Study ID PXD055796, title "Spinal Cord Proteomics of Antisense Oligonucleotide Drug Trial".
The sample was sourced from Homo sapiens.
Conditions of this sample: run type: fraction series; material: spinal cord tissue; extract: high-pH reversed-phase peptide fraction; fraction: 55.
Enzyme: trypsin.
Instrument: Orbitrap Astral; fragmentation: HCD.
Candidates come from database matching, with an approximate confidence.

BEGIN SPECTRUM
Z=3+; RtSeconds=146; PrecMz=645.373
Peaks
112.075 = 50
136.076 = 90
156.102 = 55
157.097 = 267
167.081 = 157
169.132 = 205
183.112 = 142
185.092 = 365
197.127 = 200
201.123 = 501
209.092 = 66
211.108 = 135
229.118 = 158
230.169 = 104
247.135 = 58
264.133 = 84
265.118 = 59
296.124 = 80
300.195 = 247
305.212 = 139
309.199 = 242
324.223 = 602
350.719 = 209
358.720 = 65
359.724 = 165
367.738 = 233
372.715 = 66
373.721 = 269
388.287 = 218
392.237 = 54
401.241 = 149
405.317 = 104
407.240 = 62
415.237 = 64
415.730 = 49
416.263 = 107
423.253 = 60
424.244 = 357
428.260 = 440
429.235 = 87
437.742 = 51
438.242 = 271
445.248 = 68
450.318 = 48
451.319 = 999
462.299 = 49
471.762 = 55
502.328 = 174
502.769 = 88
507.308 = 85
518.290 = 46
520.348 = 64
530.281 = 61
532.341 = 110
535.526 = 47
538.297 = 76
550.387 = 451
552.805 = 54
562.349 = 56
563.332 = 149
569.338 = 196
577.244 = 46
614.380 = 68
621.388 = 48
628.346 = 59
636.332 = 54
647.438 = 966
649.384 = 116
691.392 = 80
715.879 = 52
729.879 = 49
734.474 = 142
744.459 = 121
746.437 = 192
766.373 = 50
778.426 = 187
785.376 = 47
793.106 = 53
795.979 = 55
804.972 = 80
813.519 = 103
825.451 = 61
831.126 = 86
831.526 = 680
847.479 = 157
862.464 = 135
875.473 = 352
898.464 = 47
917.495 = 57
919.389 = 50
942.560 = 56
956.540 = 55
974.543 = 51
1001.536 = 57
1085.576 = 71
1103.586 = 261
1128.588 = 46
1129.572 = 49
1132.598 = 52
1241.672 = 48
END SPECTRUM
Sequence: EVPSK[TMTpro]EEPSPVK[TMTpro] (high)
Chemical formula: C74[13C]14H146N16[15N]4O27; Calculated mass: 1933.1017 Da; Explained intensity: 47%; Bonds covered: 9 of 11; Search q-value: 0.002; Protein: Microtubule-associated protein 1B (MAP1B, P46821); Residues: 606-617; Stretches of unproven order: E1-V2, S4-K5
Peak assignments:
| m/z | ion |
|---|---|
| 451.32 | y1 |
| 647.44 | y3 |
| 831.53 | y5 |
| 324.22 | y3 2+ |
| 201.12 | a2 |
| 550.39 | y2 |
| 875.47 | int. PSK[TMTpro]EE |
| 1103.59 | b7 |
| 367.74 | y4 2+ |
| 569.34 | y10 3+ |
| 746.44 | int. PSK[TMTpro]E |
| 778.43 | int. SK[TMTpro]EE |
| 229.12 | b2 |
| 734.47 | y4 |
| 305.21 | intact tag |
| 211.11 | b2-H2O |
| 649.38 | int. SK[TMTpro]E |
| 416.26 | y5 2+ |
| 813.52 | y5-H2O |
| 691.39 | int. K[TMTpro]EE |
| 804.97 | y9 2+ |
| 1085.58 | b7-H2O |
| 423.25 | b5 2+ |
| 942.56 | y6-H2O |
| 956.54 | b6-H2O |
| 974.54 | b6 |